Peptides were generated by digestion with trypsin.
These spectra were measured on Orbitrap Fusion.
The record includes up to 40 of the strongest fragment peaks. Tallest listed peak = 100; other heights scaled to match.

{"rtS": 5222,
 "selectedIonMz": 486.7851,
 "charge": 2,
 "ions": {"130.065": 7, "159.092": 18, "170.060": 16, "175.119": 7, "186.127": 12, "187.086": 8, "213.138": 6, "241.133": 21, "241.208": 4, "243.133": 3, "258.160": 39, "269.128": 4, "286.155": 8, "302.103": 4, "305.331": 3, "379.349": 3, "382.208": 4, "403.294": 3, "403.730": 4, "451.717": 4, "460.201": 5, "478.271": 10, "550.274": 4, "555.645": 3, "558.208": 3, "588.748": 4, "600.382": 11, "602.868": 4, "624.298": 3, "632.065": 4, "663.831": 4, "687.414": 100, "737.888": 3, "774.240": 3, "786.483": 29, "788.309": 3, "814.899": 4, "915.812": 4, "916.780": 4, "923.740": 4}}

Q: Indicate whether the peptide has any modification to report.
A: No, nothing to report.

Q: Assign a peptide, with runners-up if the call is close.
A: WVSLAQLR (95%)

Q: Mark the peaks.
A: y1 = 175.119, y5 = 600.382, y6 = 687.414, y7 = 786.483, b2 = 286.155, a2 = 258.160, precursor-NH3(2+) = 478.271, W immonium = 159.092

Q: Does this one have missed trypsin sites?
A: No.

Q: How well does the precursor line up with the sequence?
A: From the calculated m/z, 486.7849, an error of +0.4 ppm follows.